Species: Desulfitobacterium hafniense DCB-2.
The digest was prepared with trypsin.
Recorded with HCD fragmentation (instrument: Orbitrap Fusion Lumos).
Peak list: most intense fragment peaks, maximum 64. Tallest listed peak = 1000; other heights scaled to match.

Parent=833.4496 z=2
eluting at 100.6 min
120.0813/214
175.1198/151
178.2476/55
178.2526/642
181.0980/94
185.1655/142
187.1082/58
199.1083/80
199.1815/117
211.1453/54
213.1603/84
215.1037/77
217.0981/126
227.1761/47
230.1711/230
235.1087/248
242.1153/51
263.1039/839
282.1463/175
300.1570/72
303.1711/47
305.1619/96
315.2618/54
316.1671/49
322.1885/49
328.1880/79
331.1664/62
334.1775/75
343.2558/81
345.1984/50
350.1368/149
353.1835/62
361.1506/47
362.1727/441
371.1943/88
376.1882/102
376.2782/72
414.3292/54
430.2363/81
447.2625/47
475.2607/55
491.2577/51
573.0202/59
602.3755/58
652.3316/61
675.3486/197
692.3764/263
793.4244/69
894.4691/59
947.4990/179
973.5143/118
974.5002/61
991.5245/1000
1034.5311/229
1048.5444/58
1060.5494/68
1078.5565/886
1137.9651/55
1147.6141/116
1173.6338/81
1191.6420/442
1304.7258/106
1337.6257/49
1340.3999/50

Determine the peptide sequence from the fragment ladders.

The precursor is at m/z 833.4496, its charge is 2+, and its neutral mass is 1664.885 Da.

y series, read from the C-terminus, beginning at water plus a proton (19.018):
y1 175.1198: +156.1020 = R
y2 322.1885: +147.0687 = F
y 692.3764: +370.1879 = residues not identified by this step
y 793.4244: +101.0480 = T
y 894.4691: +101.0447 = T
y 991.5245: +97.0554 = P
y 1078.5565: +87.0320 = S
y 1191.6420: +113.0855 = L/I
y 1304.7258: +113.0838 = L/I
MH+ minus the last y ion: 361.17 = residues not identified by this step

b ions, from the N-terminus, starting at a proton (1.007):
b2 263.1039: +262.0966 = a gap (could be D + F, or M + M, in either order)
b3 362.1727: +99.0688 = V
b4 475.2607: +113.0880 = L/I

Putting the steps together: [262.0966 Da]VLLSPTT[370.1879 Da]FR. This is not a full sequence. Read L as L or I.

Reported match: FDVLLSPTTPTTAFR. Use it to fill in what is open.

262.0966 = FD (calculated 262.095)
370.1879 = PTTA (calculated 370.185)
Whole peptide: calculated 1664.877 Da, measured 1664.885.

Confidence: high, 99%
Peak labels: 120.0813: imm F, 175.1198: y1, 181.0980: int PT-18, 185.1655: int VL-28, 187.1082: int DV-28, 199.1083: int PT, 199.1815: int LL-28, 213.1603: int VL, 215.1037: int DV, 227.1761: int LL, 235.1087: a2, 263.1039: b2, 282.1463: int PTT-18, 300.1570: int PTT, 305.1619: y2-17, 322.1885: y2, 328.1880: int DVL, 334.1775: a3, 362.1727: b3, 371.1943: int PTTA, 447.2625: a4, 475.2607: b4, 675.3486: y6-17, 692.3764: y6, 793.4244: y7, 894.4691: y8, 973.5143: y9-18, 991.5245: y9, 1060.5494: y10-18, 1078.5565: y10, 1173.6338: y11-18, 1191.6420: y11, 1304.7258: y12